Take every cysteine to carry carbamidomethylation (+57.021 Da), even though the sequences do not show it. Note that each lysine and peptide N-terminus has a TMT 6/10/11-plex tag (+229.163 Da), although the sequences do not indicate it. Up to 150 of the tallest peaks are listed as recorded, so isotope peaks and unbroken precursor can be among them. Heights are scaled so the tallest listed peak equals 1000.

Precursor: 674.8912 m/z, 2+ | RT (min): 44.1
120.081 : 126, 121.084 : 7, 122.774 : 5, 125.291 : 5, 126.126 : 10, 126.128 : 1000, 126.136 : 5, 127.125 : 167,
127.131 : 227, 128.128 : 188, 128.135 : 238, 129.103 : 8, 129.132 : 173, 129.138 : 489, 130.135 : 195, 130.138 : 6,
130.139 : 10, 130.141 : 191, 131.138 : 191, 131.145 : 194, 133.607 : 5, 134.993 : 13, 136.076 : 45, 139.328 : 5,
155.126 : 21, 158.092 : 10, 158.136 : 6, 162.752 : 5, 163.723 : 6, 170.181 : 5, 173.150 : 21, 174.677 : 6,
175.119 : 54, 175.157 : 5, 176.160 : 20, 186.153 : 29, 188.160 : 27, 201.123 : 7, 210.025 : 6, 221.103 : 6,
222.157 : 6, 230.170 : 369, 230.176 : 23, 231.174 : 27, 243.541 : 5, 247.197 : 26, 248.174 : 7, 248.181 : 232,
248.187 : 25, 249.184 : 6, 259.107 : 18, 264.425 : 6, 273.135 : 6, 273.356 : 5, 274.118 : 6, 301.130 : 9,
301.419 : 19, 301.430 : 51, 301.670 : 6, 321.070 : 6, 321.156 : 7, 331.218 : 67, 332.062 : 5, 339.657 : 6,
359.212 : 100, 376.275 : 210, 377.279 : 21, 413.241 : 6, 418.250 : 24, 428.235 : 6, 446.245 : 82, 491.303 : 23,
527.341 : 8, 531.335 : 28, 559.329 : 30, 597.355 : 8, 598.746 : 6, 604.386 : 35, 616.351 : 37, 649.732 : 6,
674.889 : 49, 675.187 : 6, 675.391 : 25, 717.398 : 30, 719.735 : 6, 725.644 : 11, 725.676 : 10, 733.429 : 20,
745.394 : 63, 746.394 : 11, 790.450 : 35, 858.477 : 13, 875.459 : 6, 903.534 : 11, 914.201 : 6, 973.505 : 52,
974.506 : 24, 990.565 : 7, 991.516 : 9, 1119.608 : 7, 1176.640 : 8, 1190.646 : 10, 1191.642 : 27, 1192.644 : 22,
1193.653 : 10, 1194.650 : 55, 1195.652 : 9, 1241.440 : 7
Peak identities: 376.275 [y1], 491.303 [y2], 604.386 [y3], 733.429 [y4], 790.450 [y5], 903.534 [y6], 990.565 [y7], 359.212 [b1], 446.245 [b2], 559.329 [b3], 616.351 [b4], 745.394 [b5], 858.477 [b6], 973.505 [b7], 428.235 [b2-H2O], 331.218 [a1], 418.250 [a2], 531.335 [a3], 717.398 [a5], 674.889 [p^2], 413.241 [int LGEL], 230.170 [tag ion], 126.126 [reporter], 126.128 [reporter], 126.136 [reporter], 127.125 [reporter], 127.131 [reporter], 128.128 [reporter], 128.135 [reporter], 129.132 [reporter], 129.138 [reporter], 130.135 [reporter], 130.138 [reporter], 130.139 [reporter], 130.141 [reporter], 131.138 [reporter], 131.145 [reporter], 231.174 [tag ion 13C], 377.279 [y1 13C], 675.391 [p^2 13C], 746.394 [b5 13C], 974.506 [b7 13C]
Peptide candidates: {"ESLGELDK": "almost certain"}
PTMs: only the fixed ones
Theoretical neutral mass: 1347.7651 Da
Precursor mass error: +2.0 ppm
Protein's organism: Mus musculus

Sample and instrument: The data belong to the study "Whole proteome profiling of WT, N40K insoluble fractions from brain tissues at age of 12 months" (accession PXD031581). Organism(s): Mus musculus. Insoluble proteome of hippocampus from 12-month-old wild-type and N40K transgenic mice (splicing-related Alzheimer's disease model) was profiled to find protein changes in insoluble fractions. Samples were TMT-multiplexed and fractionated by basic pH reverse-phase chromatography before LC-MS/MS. Recorded for this sample: run type: fraction series; material: hippocampus; time: 12 months of age; extract: RIPA-insoluble fraction (8 M urea, 2% SDS); tmt mix: wild type and N40K transgenic; fraction: 30. The digest was prepared with trypsin. Peptides were fragmented with HCD and the spectra were recorded on Q Exactive HF.